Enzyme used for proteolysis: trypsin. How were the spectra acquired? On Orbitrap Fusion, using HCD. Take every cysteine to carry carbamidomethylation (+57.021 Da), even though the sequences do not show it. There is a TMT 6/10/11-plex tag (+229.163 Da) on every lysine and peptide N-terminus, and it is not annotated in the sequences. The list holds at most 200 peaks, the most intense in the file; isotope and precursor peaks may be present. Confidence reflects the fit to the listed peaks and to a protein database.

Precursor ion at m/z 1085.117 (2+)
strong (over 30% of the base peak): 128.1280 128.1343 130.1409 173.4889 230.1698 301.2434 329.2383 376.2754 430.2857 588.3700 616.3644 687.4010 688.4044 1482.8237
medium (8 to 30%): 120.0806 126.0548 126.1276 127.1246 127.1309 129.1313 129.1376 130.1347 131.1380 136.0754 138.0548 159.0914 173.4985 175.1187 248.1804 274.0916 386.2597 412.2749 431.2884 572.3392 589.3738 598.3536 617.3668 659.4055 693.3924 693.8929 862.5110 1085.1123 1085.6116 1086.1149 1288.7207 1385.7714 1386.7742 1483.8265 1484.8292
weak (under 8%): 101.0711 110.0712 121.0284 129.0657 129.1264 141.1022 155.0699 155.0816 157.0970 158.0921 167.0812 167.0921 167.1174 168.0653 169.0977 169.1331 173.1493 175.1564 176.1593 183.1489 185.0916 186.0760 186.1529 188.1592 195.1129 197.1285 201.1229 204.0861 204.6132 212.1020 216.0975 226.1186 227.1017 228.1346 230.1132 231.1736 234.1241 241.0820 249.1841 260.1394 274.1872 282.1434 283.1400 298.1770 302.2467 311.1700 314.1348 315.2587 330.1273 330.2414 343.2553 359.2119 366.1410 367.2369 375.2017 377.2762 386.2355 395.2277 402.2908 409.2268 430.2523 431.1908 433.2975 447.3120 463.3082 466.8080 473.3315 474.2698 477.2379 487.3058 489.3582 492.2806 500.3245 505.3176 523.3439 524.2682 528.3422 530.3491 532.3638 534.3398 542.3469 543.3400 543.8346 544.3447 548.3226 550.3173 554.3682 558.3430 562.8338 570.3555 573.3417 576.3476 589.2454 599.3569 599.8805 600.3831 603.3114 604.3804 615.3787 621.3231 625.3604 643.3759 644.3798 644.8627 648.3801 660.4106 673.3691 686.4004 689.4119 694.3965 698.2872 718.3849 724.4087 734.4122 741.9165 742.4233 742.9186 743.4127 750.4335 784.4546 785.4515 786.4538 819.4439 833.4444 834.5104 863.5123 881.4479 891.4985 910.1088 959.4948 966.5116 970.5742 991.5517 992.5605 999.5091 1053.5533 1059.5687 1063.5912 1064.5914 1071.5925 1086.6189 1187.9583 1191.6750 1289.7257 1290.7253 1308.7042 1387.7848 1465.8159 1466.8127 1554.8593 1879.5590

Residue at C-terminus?
R (arginine).

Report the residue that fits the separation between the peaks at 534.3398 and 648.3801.
A difference of 114.0403 is observed; it matches asparagine (N), residue mass 114.0429.

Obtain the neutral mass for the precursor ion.
2168.219 Da, the result of (m/z minus 1.00728) times 2.

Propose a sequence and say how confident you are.
1) VTWAPPPSIELTNFLVR [almost certain]

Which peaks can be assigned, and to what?
175.1187 = y1, 274.1872 = y2, 534.3398 = y4, 648.3801 = y5, 862.5110 = y7, 991.5517 = y8, 1191.6750 = y10, 1288.7207 = y11, 644.8627 = y11++, 1385.7714 = y12, 693.3924 = y12++, 1482.8237 = y13, 741.9165 = y13++, 329.2383 = b1, 430.2857 = b2, 616.3644 = b3, 687.4010 = b4, 784.4546 = b5, 158.0921 = y1-NH3, 1465.8159 = y13-NH3, 412.2749 = b2-H2O, 598.3536 = b3-H2O, 301.2434 = a1, 402.2908 = a2, 588.3700 = a3, 659.4055 = a4, 1085.1123 = precursor++, 141.1022 = internal AP-CO, 157.0970 = internal PS-CO, 167.0812 = internal PS-H2O, 167.1174 = internal PP-CO, 169.0977 = internal AP, 185.0916 = internal PS, 195.1129 = internal PP, 201.1229 = internal SI, 216.0975 = internal TN, 282.1434 = internal PPS, 298.1770 = internal PSI, 375.2017 = internal NFL, 395.2277 = internal PPSI, 474.2698 = internal NFLV, 492.2806 = internal PPPSI, 524.2682 = internal PPSIE, 621.3231 = internal PPPSIE, 120.0806 = imm(F), 159.0914 = imm(W), 230.1698 = cleaved tag, 126.1276 = reporter ion, 127.1246 = reporter ion, 127.1309 = reporter ion, 128.1280 = reporter ion, 128.1343 = reporter ion, 129.1264 = reporter ion, 129.1313 = reporter ion, 129.1376 = reporter ion, 130.1347 = reporter ion, 130.1409 = reporter ion, 131.1380 = reporter ion, 231.1736 = cleaved tag isotope, 302.2467 = a1 isotope, 330.2414 = b1 isotope, 431.2884 = b2 isotope, 589.3738 = a3 isotope, 599.3569 = b3-H2O isotope, 617.3668 = b3 isotope, 660.4106 = a4 isotope, 688.4044 = b4 isotope, 689.4119 = b4 2nd isotope, 693.8929 = y12++ isotope, 694.3965 = y12++ 2nd isotope, 742.4233 = y13++ isotope, 742.9186 = y13++ 2nd isotope, 785.4515 = b5 isotope, 863.5123 = y7 isotope, 992.5605 = y8 isotope, 1085.6116 = precursor++ isotope, 1086.1149 = precursor++ 2nd isotope, 1086.6189 = precursor++ 3rd isotope, 1289.7257 = y11 isotope, 1290.7253 = y11 2nd isotope, 1386.7742 = y12 isotope, 1387.7848 = y12 2nd isotope, 1466.8127 = y13-NH3 isotope, 1483.8265 = y13 isotope, 1484.8292 = y13 2nd isotope